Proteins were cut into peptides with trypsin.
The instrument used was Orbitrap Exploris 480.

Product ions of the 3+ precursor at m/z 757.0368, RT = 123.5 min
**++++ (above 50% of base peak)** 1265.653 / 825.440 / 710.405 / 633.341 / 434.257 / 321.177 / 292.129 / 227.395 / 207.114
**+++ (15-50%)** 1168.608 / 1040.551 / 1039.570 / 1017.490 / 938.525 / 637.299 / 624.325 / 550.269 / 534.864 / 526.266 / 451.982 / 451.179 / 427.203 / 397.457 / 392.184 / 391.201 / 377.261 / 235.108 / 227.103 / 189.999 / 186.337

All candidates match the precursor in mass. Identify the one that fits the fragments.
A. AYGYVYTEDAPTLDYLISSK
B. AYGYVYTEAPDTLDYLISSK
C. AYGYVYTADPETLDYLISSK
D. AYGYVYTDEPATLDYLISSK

C

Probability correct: 98%
Fragment ions:
ion	m/z
a2	207.114
PE internal	227.103
b2	235.108
b3	292.129
y3	321.177
LDY internal	392.184
y4	434.257
y11-H2O++	624.325
y11++	633.341
y6	710.405
y7	825.440
y8	938.525
y9	1039.570
y10	1168.608
y11	1265.653